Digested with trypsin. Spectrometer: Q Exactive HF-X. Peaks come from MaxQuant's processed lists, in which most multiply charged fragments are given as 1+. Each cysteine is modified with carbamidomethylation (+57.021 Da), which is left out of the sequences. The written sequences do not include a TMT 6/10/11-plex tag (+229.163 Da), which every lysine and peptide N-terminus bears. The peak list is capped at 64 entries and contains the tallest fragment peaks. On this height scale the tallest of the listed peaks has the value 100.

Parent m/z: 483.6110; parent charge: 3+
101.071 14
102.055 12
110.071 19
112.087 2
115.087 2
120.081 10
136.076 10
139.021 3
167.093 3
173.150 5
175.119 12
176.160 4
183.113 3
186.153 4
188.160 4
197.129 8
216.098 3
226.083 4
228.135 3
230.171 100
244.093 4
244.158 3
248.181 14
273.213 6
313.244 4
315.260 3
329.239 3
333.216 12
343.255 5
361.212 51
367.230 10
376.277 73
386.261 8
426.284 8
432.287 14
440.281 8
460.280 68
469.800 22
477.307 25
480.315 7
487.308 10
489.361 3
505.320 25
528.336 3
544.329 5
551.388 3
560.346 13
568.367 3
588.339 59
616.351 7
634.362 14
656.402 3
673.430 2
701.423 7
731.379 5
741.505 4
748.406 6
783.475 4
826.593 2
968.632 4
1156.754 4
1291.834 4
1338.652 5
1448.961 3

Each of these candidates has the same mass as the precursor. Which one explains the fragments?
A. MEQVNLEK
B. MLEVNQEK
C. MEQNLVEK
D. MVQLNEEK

Option: D; peptide: MVQLNEEK. Count of matched b and y ions: 3 for A, 3 for B, 3 for C and 8 for D.

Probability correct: 0.99
Marked peaks: 230.171: intact tag | 376.277: y1 | 460.280: b2 | 588.339: b3 | 361.212: b1 | 505.320: y2 | 101.071: imm(Q) | 634.362: y3 | 432.287: a2 | 560.346: a3 | 333.216: a1 | 102.055: imm(E) | 487.308: y2-18 | 701.423: b4 | 616.351: y3-18 | 748.406: y4 | 731.379: y4-17 | 244.093: int NE | 226.083: int NE-18 | 228.135: int VQ | 216.098: int NE-28 | 244.158: y2-18(2+) | 673.430: a4